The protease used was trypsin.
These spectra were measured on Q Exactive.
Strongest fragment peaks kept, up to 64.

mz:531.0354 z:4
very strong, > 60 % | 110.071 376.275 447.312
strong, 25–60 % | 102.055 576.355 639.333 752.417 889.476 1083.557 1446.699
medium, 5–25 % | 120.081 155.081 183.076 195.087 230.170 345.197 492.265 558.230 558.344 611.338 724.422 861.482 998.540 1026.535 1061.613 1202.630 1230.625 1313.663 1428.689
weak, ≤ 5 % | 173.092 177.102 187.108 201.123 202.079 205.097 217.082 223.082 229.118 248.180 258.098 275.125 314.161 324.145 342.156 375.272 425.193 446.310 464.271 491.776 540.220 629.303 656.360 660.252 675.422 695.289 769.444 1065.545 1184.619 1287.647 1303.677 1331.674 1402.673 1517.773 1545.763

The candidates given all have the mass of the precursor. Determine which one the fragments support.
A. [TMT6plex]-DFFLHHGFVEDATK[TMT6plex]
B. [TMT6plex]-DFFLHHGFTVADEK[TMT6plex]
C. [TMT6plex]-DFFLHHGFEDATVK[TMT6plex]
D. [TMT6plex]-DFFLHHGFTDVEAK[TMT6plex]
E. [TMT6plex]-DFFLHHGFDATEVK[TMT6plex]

D

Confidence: 0.99
Ions assigned: immonium E at 102.06, immonium H at 110.07, immonium F at 120.08, int GF-CO at 177.10, int HG at 195.09, int VE-CO at 201.12, int GF at 205.10, int TD at 217.08, int VE at 229.12, cleaved tag at 230.17, int HH at 275.13, int HGF at 342.16, b1 at 345.20, y1 at 376.28, y2 at 447.31, a2 at 464.27, b2 at 492.27, y3-H2O at 558.34, y3 at 576.36, a3 at 611.34, b3 at 639.33, y4 at 675.42, a4 at 724.42, b4 at 752.42, a5 at 861.48, b5 at 889.48, a6 at 998.54, b6 at 1026.54, b7-H2O at 1065.55, b7 at 1083.56, a8 at 1202.63, b8 at 1230.63, a9 at 1303.68, b9-H2O at 1313.66, b9 at 1331.67, b10-H2O at 1428.69, b10 at 1446.70, a11 at 1517.77, b11 at 1545.76